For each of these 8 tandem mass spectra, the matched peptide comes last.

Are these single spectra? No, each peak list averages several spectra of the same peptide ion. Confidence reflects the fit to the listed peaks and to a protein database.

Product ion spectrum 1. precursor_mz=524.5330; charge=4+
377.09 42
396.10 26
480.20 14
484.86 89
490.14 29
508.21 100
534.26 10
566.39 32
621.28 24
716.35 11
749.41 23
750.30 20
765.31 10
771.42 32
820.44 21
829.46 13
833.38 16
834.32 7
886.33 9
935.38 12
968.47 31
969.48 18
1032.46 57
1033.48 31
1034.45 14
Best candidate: EHQIIETLVPGLKDEVM[+15.9949]K, probability 90%
Formula: C92H155N23O30S
Order not fixed by the main ion series: E1-I4, E6-L8, G11-L12, K13-K18
Annotated peaks: 377.09 (b3-H2O); 480.20 (a4); 490.14 (b4-H2O); 508.21 (b4); 566.39 (y10++); 621.28 (b5); 765.31 (y6); 833.38 (b7-H2O); 935.38 (y8); 1032.46 (y9); 1033.48 (y9 M+1)

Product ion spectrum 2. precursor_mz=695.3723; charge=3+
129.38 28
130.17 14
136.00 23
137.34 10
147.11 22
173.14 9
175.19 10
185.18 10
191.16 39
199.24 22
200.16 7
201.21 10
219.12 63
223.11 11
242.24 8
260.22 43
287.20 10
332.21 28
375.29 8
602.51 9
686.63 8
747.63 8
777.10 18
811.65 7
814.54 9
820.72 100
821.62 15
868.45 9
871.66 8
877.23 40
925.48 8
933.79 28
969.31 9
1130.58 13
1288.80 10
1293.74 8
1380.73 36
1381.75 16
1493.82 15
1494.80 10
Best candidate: FALISYTSQSDRINLDIK, probability 99%
Formula: C93H150N24O30
Order not fixed by the main ion series: Y6-T7, S8-D11, R12-I13, N14-L15
Annotated peaks: 136.00 (Imm-Y); 147.11 (y1); 191.16 (a2); 201.21 (b2-H2O); 219.12 (b2); 223.11 (b4++); 242.24 (y2-H2O); 260.22 (y2); 332.21 (b3); 375.29 (y3); 602.51 (y5); 777.10 (y13++); 811.65 (y14-H2O++); 820.72 (y14++); 868.45 (y15-NH3++ or y15-H2O++); 871.66 (y7); 877.23 (y15++); 925.48 (y16-NH3++); 933.79 (y16++); 969.31 (y17++); 1288.80 (y11)

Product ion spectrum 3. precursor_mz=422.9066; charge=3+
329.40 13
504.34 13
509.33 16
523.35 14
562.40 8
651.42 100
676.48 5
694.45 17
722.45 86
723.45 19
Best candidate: AAHLEEAVVSLK, probability 90%
Formula: C56H95N15O18
Order not fixed by the main ion series: A1-E6, V8-K12
Annotated peaks: 504.34 (b10++ or b5-H2O); 651.42 (b6); 722.45 (b7); 723.45 (b7 M+1)

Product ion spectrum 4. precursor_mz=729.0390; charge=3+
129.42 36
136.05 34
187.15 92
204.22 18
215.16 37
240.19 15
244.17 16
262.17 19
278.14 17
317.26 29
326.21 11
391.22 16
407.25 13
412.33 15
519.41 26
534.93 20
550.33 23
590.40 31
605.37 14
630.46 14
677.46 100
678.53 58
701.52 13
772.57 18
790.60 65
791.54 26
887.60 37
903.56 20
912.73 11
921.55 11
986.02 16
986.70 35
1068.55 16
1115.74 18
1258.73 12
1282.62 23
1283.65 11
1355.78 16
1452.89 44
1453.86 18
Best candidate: DVFNEKPPPEELLSASDLGK, probability 99%
Formula: C97H153N23O34
Order not fixed by the main ion series: D1-V2, N4-E5, P9-E11, S16-D17, G19-K20
Annotated peaks: 187.15 (a2); 204.22 (y2); 215.16 (b2); 317.26 (y3); 519.41 (y5); 590.40 (y6); 605.37 (b5); 677.46 (y7); 772.57 (y8-H2O); 790.60 (y8); 791.54 (y8 M+1); 903.56 (y9); 912.73 (y17++); 986.02 (y18++); 1258.73 (y12); 1282.62 (b11); 1283.65 (b11 M+1); 1355.78 (y13); 1452.89 (y14); 1453.86 (y14 M+1)

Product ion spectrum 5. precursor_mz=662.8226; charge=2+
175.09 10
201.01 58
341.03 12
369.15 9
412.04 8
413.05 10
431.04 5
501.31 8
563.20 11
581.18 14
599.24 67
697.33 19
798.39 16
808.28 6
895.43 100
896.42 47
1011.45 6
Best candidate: AENDPTVPDAPAK, probability 90%
Formula: C56H89N15O22
Order not fixed by the main ion series: A1-E2, N3-D4, V7-P8, D9-K13
Annotated peaks: 201.01 (b2); 369.15 (y4-NH3); 412.04 (b4-H2O); 413.05 (b4-NH3); 501.31 (y5); 563.20 (y11++); 581.18 (y6-NH3); 697.33 (y7); 798.39 (y8); 895.43 (y9); 896.42 (y9 M+1)

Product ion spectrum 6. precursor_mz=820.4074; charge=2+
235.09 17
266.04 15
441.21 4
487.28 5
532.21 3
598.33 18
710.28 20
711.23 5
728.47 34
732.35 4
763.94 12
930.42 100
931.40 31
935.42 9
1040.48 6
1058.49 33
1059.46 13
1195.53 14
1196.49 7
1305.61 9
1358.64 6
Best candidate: [+42.0106]-AAPYHQPTSLEEVR, probability 99%
Formula: C72H110N20O24
Order not fixed by the main ion series: P7-T8, S9-L10, E11-R14
Annotated peaks: 532.21 (y4); 598.33 (y10++); 710.28 (b6); 711.23 (b6 M+1); 728.47 (y12++); 732.35 (y6); 763.94 (y13++); 930.42 (y8); 931.40 (y8 M+1); 1040.48 (y9-H2O); 1058.49 (y9); 1059.46 (y9 M+1); 1195.53 (y10); 1196.49 (y10 M+1); 1358.64 (y11)

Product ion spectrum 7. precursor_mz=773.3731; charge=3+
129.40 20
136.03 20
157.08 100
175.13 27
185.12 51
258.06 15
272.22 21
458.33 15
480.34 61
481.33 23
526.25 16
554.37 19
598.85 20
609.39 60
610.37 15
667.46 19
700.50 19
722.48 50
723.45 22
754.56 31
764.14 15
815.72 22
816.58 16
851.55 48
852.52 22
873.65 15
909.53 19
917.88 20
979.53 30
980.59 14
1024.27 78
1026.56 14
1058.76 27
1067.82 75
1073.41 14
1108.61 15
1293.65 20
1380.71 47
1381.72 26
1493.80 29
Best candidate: AISPDFGHLSGQEQELEGTFR, probability 99%
Formula: C101H152N28O35
Order not fixed by the main ion series: A1-I2, P4-D5, F6-G7, G11-Q12, G18-F20
Annotated peaks: 157.08 (y1-H2O or a2); 175.13 (y1); 185.12 (b2); 272.22 (b3); 480.34 (y4); 481.33 (y4 M+1); 609.39 (y5); 610.37 (y5 M+1); 722.48 (y6); 723.45 (y6 M+1); 815.72 (y14++); 851.55 (y7); 852.52 (y7 M+1); 917.88 (y16++); 979.53 (y8); 980.59 (y8 M+1); 1024.27 (y18++); 1058.76 (y19-H2O++); 1067.82 (y19++); 1108.61 (y9); 1293.65 (y11); 1380.71 (y12); 1381.72 (y12 M+1); 1493.80 (y13)

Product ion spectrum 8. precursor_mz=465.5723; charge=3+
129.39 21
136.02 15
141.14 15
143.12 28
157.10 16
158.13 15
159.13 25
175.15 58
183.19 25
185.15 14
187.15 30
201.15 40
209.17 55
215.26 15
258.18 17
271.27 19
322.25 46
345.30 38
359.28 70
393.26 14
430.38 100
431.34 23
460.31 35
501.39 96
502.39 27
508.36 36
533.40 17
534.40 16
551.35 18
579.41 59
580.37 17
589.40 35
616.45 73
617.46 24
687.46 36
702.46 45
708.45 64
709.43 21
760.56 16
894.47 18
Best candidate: AHLADAEADAAALR, probability 99%
Formula: C58H95N19O21
Order not fixed by the main ion series: A1-H2, A12-L13
Annotated peaks: 157.10 (y1-H2O); 175.15 (y1); 209.17 (b2); 271.27 (y2-NH3); 322.25 (b3); 359.28 (y3); 393.26 (b4); 430.38 (y4); 431.34 (y4 M+1); 501.39 (y5); 502.39 (y5 M+1); 508.36 (b5); 551.35 (a6); 579.41 (b6); 580.37 (b6 M+1); 616.45 (y6); 617.46 (y6 M+1); 687.46 (y7); 708.45 (b7); 709.43 (b7 M+1); 894.47 (b9)

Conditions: Species: Zea mays. Spectra were acquired by HCD fragmentation. MS2 resolution: low (0.5 m/z tolerance).